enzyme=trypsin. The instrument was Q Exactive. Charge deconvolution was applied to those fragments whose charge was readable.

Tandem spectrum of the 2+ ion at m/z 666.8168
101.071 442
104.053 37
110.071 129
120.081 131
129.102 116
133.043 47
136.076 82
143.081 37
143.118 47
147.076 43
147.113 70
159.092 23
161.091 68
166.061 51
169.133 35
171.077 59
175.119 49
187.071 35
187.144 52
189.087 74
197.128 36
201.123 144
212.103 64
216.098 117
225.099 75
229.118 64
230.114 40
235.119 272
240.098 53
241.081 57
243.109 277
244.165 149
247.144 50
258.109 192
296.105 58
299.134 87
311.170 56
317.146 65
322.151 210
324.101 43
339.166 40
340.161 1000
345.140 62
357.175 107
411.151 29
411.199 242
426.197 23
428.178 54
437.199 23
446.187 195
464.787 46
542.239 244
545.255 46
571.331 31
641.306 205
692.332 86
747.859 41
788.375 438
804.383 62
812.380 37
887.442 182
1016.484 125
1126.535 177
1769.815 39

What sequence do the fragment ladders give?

For precursor m/z 666.8168 and charge 2+: neutral mass 1331.619 Da.

For the y series, read from the C-terminus and start from water plus a proton (19.018):
y2 243.109: +224.091 = perhaps H + S (order unknown)
y3 340.161: +97.052 = P
y4 411.199: +71.038 = A
y5 542.239: +131.040 = M
y6 641.306: +99.067 = V
y7 788.375: +147.069 = F
y8 887.442: +99.067 = V
y9 1016.484: +129.042 = E
From the end of the y ladder to the whole peptide (MH+): 316.14 = perhaps C(+57.02) + R (order unknown)

For the b series, read from the N-terminus and start from a proton (1.007):
b2 189.087: +188.080 = perhaps G + M, or S + T (order unknown)
b3 317.146: +128.059 = Q
b4 446.187: +129.041 = E
b5 545.255: +99.068 = V

From these steps alone: [gap 188.080]QEVFVMAP[gap 224.091].

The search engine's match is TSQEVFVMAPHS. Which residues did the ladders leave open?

TS accounts for the 188.080 gap (calc. 188.080).
HS accounts for the 224.091 gap (calc. 224.091).
Its calculated mass is 1331.618 Da, and the precursor gives 1331.619.

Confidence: almost certain
Matched peaks: 101.071 -> immonium Q; 104.053 -> immonium M; 110.071 -> immonium H; 120.081 -> immonium F; 161.091 -> a2; 171.077 -> b2-H2O; 189.087 -> b2; 201.123 -> internal-EV-CO; 216.098 -> internal-SQ; 225.099 -> y2-H2O; 229.118 -> internal-EV; 230.114 -> internal-QE-CO; 235.119 -> internal-PH; 240.098 -> internal-QE-H2O; 243.109 -> y2; 247.144 -> internal-VF; 258.109 -> internal-QE; 299.134 -> b3-H2O; 317.146 -> b3; 322.151 -> y3-H2O; 339.166 -> internal-QEV-H2O; 340.161 -> y3; 345.140 -> internal-SQE; 357.175 -> internal-QEV; 411.199 -> y4; 428.178 -> b4-H2O; 437.199 -> internal-MAPH; 446.187 -> b4; 542.239 -> y5; 545.255 -> b5; 641.306 -> y6; 788.375 -> y7; 887.442 -> y8; 1016.484 -> y9; 1126.535 -> y10-H2O